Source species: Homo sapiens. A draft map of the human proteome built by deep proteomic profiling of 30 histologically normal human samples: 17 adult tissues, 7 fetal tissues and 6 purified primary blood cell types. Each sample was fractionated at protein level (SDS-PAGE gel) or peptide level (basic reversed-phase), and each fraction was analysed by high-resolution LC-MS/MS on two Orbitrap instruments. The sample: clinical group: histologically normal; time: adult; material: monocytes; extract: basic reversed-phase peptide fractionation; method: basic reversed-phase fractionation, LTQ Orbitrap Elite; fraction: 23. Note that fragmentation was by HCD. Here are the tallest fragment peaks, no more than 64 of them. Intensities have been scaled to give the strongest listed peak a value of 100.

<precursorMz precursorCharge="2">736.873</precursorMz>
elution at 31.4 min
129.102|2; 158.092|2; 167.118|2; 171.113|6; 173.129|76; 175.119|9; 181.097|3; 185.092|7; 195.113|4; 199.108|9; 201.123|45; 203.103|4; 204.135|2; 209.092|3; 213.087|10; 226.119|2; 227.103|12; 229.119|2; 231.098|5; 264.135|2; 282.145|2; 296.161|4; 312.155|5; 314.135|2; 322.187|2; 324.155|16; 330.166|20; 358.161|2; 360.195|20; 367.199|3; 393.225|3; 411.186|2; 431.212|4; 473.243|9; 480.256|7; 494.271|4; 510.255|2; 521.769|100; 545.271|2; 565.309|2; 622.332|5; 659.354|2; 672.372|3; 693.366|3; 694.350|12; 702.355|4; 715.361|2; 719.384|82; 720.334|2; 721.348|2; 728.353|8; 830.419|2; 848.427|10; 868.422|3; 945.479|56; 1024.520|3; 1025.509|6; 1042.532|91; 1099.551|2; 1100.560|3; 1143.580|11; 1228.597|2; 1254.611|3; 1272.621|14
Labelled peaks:
158.092	y(1)-NH3
167.118	internal-PP-CO
171.113	internal-TP-CO
173.129	a(2)
175.119	y(1)
181.097	internal-TP-H2O
195.113	internal-PP
199.108	internal-TP
201.123	b(2)
203.103	internal-ET-CO
209.092	internal-PE-H2O
213.087	internal-ET-H2O
226.119	internal-PGA
227.103	internal-PE
229.119	internal-VE
231.098	internal-ET
296.161	internal-TPP
312.155	b(3)-H2O
322.187	y(2)
324.155	internal-PPE
330.166	b(3)
360.195	y(7)²⁺
393.225	y(3)
431.212	b(4)
473.243	y(9)²⁺
494.271	y(4)
510.255	b(5)-H2O
521.769	y(10)²⁺
545.271	internal-PGATAF
565.309	y(5)
622.332	y(6)
702.355	y(7)-NH3
719.384	y(7)
728.353	p-NH3²⁺
830.419	y(8)-H2O
848.427	y(8)
945.479	y(9)
1024.520	y(10)-H2O
1025.509	y(10)-NH3
1042.532	y(10)
1143.580	y(11)
1254.611	y(12)-H2O
1272.621	y(12)
Sequence: TVETPPEPGATAFR
P(correct): 99%
Alternative assignments: none
PTMs: none
Monoisotopic mass: 1471.7307 Da
Matched intensity: 91%
Protein: Docking protein 1 (DOK1, Q99704)
Residues: 77-90
Protein's organism: Homo sapiens
Measured neutral mass: 1471.731 Da
Residues whose order the peaks leave open: T1-V2